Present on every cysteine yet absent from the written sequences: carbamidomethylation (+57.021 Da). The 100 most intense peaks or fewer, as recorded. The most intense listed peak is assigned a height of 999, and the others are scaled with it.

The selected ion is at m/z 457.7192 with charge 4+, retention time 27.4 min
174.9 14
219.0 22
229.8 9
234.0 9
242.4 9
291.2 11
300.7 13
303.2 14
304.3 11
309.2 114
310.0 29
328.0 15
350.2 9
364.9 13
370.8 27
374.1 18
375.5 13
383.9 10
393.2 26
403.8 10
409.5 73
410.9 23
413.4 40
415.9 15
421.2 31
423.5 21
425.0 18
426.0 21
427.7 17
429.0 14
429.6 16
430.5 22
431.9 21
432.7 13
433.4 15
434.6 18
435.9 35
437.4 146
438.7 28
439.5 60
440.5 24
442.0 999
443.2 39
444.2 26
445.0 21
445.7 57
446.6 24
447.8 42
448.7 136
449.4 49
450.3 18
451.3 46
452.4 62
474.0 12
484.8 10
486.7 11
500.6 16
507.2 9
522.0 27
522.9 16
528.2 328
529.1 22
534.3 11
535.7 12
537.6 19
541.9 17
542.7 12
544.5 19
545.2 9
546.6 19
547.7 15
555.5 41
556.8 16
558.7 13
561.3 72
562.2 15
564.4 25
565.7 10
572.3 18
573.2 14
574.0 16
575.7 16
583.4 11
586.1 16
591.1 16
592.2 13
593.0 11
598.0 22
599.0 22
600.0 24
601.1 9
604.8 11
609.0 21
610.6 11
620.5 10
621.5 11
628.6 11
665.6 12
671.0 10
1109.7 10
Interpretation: M(+15.99)VSDAAKYEAEDKAQR [99%]
Formula: C75H122N22O29S; Explained intensity: 40%; Backbone bonds with an ion: 3 of 15; Source protein: Heat shock protein 70 (Tb11.01.3110, Q383E5); Location: 521-536
Peak assignments:
b8++	442.0
y14+++	528.2
y5++	309.2
a2	219.0

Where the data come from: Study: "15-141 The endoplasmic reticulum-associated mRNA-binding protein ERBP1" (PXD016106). The sample originates from Trypanosoma brucei. Sample details: material: bloodstream-form cells, affinity-purified protein complexes; extract: tandem affinity purification eluate. Proteins were proteolysed with trypsin. Run on LTQ Orbitrap, fragmented with CID. Fragments were measured at unit resolution, so match them within 0.5 m/z.